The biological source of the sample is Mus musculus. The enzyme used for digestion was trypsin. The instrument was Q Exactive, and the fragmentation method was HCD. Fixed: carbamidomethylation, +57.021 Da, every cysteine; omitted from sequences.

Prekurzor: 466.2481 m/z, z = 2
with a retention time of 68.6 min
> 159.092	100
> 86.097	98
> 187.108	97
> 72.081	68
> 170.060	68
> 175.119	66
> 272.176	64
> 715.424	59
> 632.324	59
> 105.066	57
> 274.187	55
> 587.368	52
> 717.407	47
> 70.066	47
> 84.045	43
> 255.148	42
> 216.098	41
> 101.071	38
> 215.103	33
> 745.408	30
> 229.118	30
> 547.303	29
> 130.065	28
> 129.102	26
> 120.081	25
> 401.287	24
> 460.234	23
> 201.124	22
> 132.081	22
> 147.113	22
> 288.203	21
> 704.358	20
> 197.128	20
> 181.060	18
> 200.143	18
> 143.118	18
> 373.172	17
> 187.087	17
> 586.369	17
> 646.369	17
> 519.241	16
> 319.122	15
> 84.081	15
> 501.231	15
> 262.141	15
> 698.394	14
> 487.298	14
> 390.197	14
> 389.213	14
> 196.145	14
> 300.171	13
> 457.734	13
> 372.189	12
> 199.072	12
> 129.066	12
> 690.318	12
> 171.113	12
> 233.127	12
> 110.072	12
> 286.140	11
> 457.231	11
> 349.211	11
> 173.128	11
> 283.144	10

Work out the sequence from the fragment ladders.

From precursor m/z 466.2481 and charge 2+, the neutral mass comes to 930.482 Da.

From the C-terminus, the y series, with water plus one proton (19.018) as its origin:
y1 147.113: +128.095 = K
y2 262.141: +115.028 = D
y3 390.197: +128.056 = Q
y4 519.241: +129.044 = E
y5 632.324: +113.083 = L/I
y6 745.408: +113.084 = L/I
The last y ion falls 186.08 short of MH+, which corresponds to W

Match: WLLEQDK, calculated mass 930.481 Da. Caveat: nothing in these steps tells L from I.

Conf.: 99%
Ions assigned: {"immonium E-H2O": 84.05, "immonium K-NH3": 84.08, "immonium L/I": 86.10, "immonium Q": 101.07, "y1-H2O": 129.10, "y1": 147.11, "immonium W": 159.09, "y2": 262.14, "a2": 272.18, "b2": 300.17, "y3-H2O": 372.19, "y3-NH3": 373.17, "y3": 390.20, "parent-NH3^2+": 457.73, "y4-H2O": 501.23, "y4": 519.24, "y5": 632.32, "y6": 745.41}